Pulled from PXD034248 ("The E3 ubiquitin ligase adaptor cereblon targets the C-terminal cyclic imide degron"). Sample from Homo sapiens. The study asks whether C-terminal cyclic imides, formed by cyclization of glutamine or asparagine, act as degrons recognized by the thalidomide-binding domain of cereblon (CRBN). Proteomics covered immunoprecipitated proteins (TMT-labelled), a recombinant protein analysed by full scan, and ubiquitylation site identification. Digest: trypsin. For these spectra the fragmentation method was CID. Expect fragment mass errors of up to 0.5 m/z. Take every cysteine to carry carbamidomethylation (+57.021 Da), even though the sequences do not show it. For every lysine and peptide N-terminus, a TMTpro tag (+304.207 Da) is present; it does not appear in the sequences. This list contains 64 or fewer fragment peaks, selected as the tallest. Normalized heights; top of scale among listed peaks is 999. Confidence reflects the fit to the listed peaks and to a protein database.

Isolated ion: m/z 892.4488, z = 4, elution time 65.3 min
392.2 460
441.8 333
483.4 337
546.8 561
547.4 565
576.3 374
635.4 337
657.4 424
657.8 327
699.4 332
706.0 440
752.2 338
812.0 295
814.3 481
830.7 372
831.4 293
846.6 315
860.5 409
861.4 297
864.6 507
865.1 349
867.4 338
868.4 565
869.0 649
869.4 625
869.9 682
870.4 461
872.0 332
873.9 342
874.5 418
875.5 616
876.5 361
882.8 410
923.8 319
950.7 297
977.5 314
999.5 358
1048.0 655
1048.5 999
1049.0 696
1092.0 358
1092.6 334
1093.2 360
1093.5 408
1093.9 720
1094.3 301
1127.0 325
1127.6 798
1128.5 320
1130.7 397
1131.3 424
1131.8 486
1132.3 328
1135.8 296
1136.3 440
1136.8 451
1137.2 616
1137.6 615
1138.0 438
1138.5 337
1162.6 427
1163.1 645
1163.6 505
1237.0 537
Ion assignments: y(7) (868.4); y(15)++ (1048.5); y(16)++ +S (1092.0); y(18)++ +AA (1163.1); y(17)++ or b(16)++ (1127.6)
Call: AHAAQVTCVAASPHKDSVFLSCSEDN[Deamidated]R (leaning); AHAAQVTCVAASPHKDSVFLSCSEDNR selected as M+1 (doubtful)